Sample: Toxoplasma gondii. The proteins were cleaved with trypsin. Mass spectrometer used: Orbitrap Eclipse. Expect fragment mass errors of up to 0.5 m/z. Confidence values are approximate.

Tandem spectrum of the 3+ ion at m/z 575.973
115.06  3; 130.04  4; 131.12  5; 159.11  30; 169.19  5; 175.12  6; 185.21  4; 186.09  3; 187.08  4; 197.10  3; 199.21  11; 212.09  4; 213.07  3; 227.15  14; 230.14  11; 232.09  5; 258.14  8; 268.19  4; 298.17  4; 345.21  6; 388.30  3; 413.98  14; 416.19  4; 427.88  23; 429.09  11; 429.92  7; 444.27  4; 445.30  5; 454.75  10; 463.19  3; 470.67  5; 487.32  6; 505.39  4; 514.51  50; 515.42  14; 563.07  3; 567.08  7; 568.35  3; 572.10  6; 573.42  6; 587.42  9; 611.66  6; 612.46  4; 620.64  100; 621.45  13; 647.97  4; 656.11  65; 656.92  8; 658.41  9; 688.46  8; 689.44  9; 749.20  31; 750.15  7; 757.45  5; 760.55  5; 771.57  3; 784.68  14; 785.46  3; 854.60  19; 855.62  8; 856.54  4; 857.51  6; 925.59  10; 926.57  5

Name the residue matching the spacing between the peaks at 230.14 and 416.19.
It works out to 186.05, which fits tryptophan (W) (residue mass 186.08).

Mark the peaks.
175.12 y1
514.51 y10++
656.11 y13++
749.20 y14++
784.68 y15++
230.14 b3
416.19 b4
568.35 y5-H2O
212.09 b3-H2O
689.44 b15-H2O++
131.12 a2
620.64 y12++ or b13++

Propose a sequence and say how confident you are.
{"SAAWAPDSPLGSVGVRR": 0.99}

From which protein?
Uncharacterized protein (TGME49_234250, S8ETW5), residues 618 to 634.

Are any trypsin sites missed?
Missed after R16; count 1.

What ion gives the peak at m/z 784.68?
The signal at m/z 784.68 is annotated y15++: the last 15 residues (AWAPDSPLGSVGVRR), charge 2+.